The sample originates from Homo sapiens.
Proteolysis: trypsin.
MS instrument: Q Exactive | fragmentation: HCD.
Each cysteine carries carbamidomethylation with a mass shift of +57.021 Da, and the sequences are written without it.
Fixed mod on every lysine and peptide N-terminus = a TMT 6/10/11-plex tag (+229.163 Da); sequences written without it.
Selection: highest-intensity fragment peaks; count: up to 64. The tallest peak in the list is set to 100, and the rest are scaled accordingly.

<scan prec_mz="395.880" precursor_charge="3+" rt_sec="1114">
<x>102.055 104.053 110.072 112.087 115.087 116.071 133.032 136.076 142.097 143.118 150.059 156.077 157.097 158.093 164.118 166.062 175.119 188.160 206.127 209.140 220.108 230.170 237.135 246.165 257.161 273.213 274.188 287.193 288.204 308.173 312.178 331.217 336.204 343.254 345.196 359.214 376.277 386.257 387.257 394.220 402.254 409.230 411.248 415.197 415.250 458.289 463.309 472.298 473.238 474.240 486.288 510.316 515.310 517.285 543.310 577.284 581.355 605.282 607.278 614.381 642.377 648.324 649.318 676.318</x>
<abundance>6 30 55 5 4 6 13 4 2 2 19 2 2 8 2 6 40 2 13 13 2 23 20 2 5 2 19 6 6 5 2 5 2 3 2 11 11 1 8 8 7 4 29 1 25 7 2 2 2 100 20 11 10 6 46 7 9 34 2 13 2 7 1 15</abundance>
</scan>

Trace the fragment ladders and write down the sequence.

The precursor at m/z 395.880, charge 3+, has a neutral mass of 1184.618 Da.

For the y series, read from the C-terminus and start from water plus a proton (19.018):
y1 175.119: +156.101 = R
y2 274.188: +99.069 = V
y3 411.248: +137.060 = H
y4 510.316: +99.068 = V
y5 581.355: +71.039 = A
From: last y ion; to: whole peptide (MH+); difference: 604.27 = an unread stretch

From the N-terminus, the b series, with one proton (1.007) as its origin:
b1 359.214: +358.207 = E with the terminal +229.16
b2 474.240: +115.026 = D
b3 605.282: +131.042 = M
b4 676.318: +71.036 = A

Peptide matched to the spectrum: EDMAVHVR, computed mass 1184.617 Da.

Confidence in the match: 0.99
What each peak is:
immonium E	102.055
immonium M	104.053
immonium H	110.072
immonium R-NH3	112.087
y1-NH3	158.093
y1	175.119
y3(2+)	206.127
internal VH-CO	209.140
whole tag	230.170
internal VH	237.135
y2-NH3	257.161
y2	274.188
internal AVH	308.173
a1	331.217
internal VHV	336.204
b1	359.214
y3-NH3	394.220
y3	411.248
b2	474.240
y4	510.316
a3	577.284
y5	581.355
b3	605.282
a4	648.324
b4	676.318